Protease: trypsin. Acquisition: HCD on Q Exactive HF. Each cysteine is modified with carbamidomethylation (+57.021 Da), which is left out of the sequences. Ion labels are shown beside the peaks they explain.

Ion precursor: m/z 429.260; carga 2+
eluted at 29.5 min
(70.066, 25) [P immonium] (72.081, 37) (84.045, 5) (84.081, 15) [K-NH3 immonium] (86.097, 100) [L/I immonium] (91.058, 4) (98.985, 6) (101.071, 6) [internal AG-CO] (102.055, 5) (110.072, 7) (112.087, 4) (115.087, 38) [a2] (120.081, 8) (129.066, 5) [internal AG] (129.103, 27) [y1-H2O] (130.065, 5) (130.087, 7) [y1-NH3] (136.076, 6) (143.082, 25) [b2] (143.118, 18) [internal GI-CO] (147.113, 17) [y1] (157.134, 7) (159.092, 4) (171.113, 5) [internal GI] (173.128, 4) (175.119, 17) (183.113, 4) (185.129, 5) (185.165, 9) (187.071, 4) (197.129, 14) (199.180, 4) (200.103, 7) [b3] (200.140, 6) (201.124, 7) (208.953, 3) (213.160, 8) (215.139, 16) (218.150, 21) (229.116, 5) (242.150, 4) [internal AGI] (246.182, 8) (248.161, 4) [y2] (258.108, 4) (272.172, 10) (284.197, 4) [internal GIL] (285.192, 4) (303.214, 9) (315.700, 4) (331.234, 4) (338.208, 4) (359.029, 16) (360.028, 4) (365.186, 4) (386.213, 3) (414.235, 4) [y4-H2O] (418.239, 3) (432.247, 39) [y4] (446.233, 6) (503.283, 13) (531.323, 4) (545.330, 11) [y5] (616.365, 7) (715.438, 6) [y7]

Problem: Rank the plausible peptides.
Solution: AAGILPSTK (98%)

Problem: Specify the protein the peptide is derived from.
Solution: Imidazoleglycerol-phosphate dehydratase (hisB, A0ABY6I6X1), residues 187 to 195.

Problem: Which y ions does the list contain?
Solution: y1, y2, y4, y5 and y7.

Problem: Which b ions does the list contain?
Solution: b2 and b3.

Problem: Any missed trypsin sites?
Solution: None present.